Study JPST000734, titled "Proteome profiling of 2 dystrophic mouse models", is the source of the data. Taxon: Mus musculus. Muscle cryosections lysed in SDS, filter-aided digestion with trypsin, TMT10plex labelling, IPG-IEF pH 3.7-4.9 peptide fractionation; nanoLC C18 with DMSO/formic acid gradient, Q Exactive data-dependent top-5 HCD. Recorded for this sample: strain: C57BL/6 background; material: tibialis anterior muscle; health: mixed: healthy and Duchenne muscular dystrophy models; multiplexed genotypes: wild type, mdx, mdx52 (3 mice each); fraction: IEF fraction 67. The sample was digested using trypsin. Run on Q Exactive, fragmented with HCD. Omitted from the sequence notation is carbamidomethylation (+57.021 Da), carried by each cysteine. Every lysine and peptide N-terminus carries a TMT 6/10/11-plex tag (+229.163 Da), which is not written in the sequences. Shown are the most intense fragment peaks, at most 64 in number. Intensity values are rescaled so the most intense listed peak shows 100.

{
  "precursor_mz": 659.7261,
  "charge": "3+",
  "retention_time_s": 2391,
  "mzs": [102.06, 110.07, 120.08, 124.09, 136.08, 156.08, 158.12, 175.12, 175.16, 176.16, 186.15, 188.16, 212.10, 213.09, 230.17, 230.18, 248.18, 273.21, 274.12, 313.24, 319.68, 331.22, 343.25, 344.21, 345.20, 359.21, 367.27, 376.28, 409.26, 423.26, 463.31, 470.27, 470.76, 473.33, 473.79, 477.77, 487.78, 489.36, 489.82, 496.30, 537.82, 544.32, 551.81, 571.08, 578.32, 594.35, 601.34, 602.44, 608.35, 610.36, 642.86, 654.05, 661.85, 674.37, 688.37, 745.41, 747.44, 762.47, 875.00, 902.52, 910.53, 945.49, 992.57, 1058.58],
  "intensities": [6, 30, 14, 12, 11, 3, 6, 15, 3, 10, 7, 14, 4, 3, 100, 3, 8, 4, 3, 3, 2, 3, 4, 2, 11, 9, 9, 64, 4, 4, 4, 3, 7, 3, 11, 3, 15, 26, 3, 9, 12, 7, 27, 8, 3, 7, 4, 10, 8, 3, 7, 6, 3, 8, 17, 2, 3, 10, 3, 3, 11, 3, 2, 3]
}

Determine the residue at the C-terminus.
K, lysine.

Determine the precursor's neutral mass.
From (m/z − 1.00728) × 3 we get 1976.156 Da.

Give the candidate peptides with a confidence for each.
EKEEQICLLK
Estimated confidence: 99%

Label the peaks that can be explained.
376.28 (y1 +K) | 489.36 (y2 +L) | 602.44 (y3 +L) | 762.47 (y4 +C) | 359.21 (b1 +E) | 423.26 (b3 2+ +KE) | 487.78 (b4 2+ +E) | 551.81 (b5 2+ +Q) | 608.35 (b6 2+ +I) | 688.37 (b7 2+ +C) | 331.22 (a1) | 654.05 (p-NH3 3+) | 102.06 (imm. E) | 230.17 (whole tag)

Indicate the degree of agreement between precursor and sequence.
Calc. m/z 659.7268, error -1.0 ppm.